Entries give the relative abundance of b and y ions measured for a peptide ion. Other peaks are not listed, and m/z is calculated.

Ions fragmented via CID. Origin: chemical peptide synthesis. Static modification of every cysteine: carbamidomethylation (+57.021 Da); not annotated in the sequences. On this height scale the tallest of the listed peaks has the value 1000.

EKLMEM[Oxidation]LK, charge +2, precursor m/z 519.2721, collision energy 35
908.494 | 1 y(7)
891.431 | 67 b(7)
780.399 | 1000 y(6)
778.347 | 121 b(6)
667.315 | 519 y(5)
631.312 | 74 b(5)
536.275 | 265 y(4)
502.269 | 96 b(4)
454.751 | 307 y(7)^2
446.219 | 22 b(7)^2
407.232 | 219 y(3)
371.229 | 152 b(3)
316.160 | 2 b(5)^2
260.197 | 29 y(2)
258.145 | 76 b(2)
147.113 | 7 y(1)

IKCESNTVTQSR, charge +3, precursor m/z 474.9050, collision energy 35
1033.498 | 2 b(9)
932.451 | 24 b(8)
892.448 | 1 y(8)
833.382 | 59 b(7)
805.416 | 17 y(7)
732.334 | 21 b(6)
691.373 | 32 y(6)
655.312 | 15 y(11)^2
624.798 | 5 b(11)^2
618.292 | 17 b(5)
591.264 | 62 y(10)^2
590.326 | 109 y(5)
581.282 | 15 b(10)^2
531.260 | 19 b(4)
517.253 | 38 b(9)^2
511.249 | 2 y(9)^2
491.257 | 1000 y(4)
466.729 | 285 b(8)^2
417.195 | 98 b(7)^2
403.212 | 20 y(7)^2
402.217 | 8 b(3)
390.210 | 93 y(3)
366.671 | 18 b(6)^2
346.190 | 17 y(6)^2
309.649 | 4 b(5)^2
295.666 | 45 y(5)^2
262.151 | 35 y(2)
246.132 | 68 y(4)^2
242.186 | 29 b(2)
195.608 | 6 y(3)^2
175.119 | 5 y(1)

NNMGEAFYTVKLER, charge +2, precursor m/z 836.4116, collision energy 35
1497.704 | 100 b(13)
1443.730 | 130 y(12)
1368.662 | 60 b(12)
1312.690 | 776 y(11)
1255.668 | 222 y(10)
1255.578 | 222 b(11)
1127.483 | 749 b(10)
1126.625 | 1000 y(9)
1055.588 | 851 y(8)
1028.414 | 32 b(9)
927.367 | 49 b(8)
908.520 | 952 y(7)
779.390 | 234 y(13)^2
764.303 | 88 b(7)
749.356 | 44 b(13)^2
745.457 | 666 y(6)
722.369 | 700 y(12)^2
656.848 | 264 y(11)^2
644.409 | 198 y(5)
628.338 | 33 y(10)^2
628.292 | 33 b(11)^2
617.235 | 97 b(6)
563.816 | 75 y(9)^2
546.198 | 241 b(5)
545.341 | 551 y(4)
528.298 | 61 y(8)^2
454.764 | 17 y(7)^2
417.246 | 323 y(3)
417.155 | 323 b(4)
360.134 | 217 b(3)
304.162 | 91 y(2)

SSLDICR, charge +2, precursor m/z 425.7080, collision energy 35
763.377 | 23 y(6)
676.345 | 1000 y(5)
676.297 | 1000 b(6)
563.261 | 977 y(4)
516.266 | 112 b(5)
448.234 | 357 y(3)
403.182 | 225 b(4)
382.192 | 75 y(6)^2
338.676 | 503 y(5)^2
335.150 | 268 y(2)
288.155 | 72 b(3)
282.134 | 1 y(4)^2
175.119 | 367 y(1)
175.071 | 367 b(2)

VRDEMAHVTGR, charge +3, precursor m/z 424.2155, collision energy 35
1015.463 | 1 y(9)
938.451 | 3 b(8)
839.383 | 58 b(7)
771.393 | 4 y(7)
702.324 | 893 b(6)
640.353 | 51 y(6)
631.287 | 160 b(5)
586.285 | 15 y(10)^2
569.315 | 241 y(5)
548.764 | 40 b(10)^2
520.253 | 72 b(9)^2
508.235 | 126 y(9)^2
500.246 | 183 b(4)
469.729 | 192 b(8)^2
450.721 | 165 y(8)^2
432.257 | 1000 y(4)
420.195 | 14 b(7)^2
386.200 | 208 y(7)^2
371.204 | 193 b(3)
351.666 | 26 b(6)^2
333.188 | 872 y(3)
320.680 | 75 y(6)^2
316.147 | 30 b(5)^2
285.161 | 576 y(5)^2
256.177 | 29 b(2)
250.627 | 6 b(4)^2
232.140 | 51 y(2)
186.106 | 7 b(3)^2
175.119 | 76 y(1)
167.098 | 4 y(3)^2
128.592 | 3 b(2)^2